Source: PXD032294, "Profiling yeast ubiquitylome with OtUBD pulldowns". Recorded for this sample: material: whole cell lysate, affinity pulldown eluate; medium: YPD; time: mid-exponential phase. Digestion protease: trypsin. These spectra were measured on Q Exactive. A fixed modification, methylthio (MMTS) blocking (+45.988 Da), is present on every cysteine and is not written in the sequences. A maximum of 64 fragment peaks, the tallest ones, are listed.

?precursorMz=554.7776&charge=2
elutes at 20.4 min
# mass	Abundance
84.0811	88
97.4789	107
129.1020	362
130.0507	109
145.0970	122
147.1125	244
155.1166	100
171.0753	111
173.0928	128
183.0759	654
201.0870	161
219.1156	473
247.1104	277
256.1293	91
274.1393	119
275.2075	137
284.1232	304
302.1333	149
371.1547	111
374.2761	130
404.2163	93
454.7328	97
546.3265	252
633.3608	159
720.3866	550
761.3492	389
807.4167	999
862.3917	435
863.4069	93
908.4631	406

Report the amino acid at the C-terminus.
Lysine, i.e. K.

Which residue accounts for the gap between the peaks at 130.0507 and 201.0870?
The gap amounts to 71.0363; the matching residue is alanine (A) at residue mass 71.0371.

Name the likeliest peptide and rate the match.
(ac)-SATSSSGDVKK
Match confidence: near certain

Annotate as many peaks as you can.
84.0811: imm. K-NH3
129.1020: y1-H2O
130.0507: b1
147.1125: y1
173.0928: a2
183.0759: b2-H2O
201.0870: b2
274.1393: a3
275.2075: y2
284.1232: b3-H2O
302.1333: b3
371.1547: b4-H2O
374.2761: y3
404.2163: y8++
454.7328: y9++
546.3265: y5
633.3608: y6
720.3866: y7
807.4167: y8
908.4631: y9

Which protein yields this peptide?
Protein BUR2 (BUR2, Q05949), residues 2 to 12.

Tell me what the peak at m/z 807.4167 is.
The ion at m/z 807.4167 is y8, corresponding to the last 8 residues (SSSGDVKK), charge 1+.

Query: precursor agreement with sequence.
The calculated m/z comes out at 554.7777, for an error of -0.1 ppm.